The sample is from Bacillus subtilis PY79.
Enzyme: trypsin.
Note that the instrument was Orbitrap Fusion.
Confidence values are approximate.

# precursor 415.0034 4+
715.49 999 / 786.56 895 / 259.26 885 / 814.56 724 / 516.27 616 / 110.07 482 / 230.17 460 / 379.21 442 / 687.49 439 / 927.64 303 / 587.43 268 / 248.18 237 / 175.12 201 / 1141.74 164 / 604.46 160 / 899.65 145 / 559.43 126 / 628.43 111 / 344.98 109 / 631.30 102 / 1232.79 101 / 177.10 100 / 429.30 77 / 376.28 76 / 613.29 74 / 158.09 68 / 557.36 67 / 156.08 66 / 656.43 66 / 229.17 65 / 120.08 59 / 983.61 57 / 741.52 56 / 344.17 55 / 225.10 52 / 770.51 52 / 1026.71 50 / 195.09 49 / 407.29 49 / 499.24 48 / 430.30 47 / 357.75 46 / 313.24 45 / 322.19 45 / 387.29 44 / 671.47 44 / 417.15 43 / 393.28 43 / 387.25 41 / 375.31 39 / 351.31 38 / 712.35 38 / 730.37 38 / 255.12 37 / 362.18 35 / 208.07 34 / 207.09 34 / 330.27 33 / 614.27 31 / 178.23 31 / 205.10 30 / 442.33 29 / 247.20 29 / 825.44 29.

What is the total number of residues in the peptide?
It has 10 residues.

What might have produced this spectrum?
[+229.1629]-K[+229.1629]QVLVDHGFR, 99%

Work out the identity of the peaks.
* 110.07 = imm(H)
* 120.08 = imm(F)
* 158.09 = y1-NH3
* 175.12 = y1
* 177.10 = int. GF-CO
* 195.09 = int. HG
* 205.10 = int. GF
* 230.17 = cleaved tag
* 322.19 = y2
* 362.18 = y3-NH3
* 379.21 = y3
* 499.24 = y4-NH3
* 516.27 = y4
* 559.43 = a1
* 587.43 = b1
* 613.29 = y5-H2O
* 614.27 = y5-NH3
* 631.30 = y5
* 687.49 = a2
* 712.35 = y6-H2O
* 715.49 = b2
* 730.37 = y6
* 786.56 = a3
* 814.56 = b3
* 825.44 = y7-H2O
* 899.65 = a4
* 927.64 = b4
* 1026.71 = b5
* 1141.74 = b6